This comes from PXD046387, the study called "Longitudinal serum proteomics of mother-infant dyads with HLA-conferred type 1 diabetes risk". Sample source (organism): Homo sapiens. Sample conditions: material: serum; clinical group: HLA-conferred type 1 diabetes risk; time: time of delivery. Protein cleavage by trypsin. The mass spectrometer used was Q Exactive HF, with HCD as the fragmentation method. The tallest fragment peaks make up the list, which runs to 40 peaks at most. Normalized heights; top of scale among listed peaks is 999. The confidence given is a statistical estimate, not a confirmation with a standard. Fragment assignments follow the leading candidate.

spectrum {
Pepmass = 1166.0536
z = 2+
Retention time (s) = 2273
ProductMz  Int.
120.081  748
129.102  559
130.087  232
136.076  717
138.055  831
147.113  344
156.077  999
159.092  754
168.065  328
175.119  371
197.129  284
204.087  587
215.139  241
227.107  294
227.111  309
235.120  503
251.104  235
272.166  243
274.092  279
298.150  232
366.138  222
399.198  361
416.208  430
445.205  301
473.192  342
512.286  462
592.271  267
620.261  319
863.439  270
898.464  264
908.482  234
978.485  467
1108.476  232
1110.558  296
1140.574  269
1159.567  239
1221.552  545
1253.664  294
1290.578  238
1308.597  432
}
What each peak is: [(156.077, "y1"), (227.111, "y2"), (298.150, "y3"), (399.198, "y4"), (512.286, "y5"), (1110.558, "y10"), (473.192, "b4"), (620.261, "b5"), (1108.476, "b10"), (1221.552, "b11"), (1308.597, "b12"), (1290.578, "b12-H2O"), (445.205, "a4"), (592.271, "a5"), (197.129, "int(TL-H2O)"), (215.139, "int(TL)"), (120.081, "imm F"), (159.092, "imm W")]
Rank 1: FGMHFC[+57.0215]GGTLISPEWVLTAAH
ID confidence: 99%
Calculated monoisotopic mass: 2330.0976 Da | Bond coverage: 10 of 20 | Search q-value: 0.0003 | Source protein: Plasminogen (PLG, P00747) | Order taken from the database: F1-H4, C6-L10, P13-V16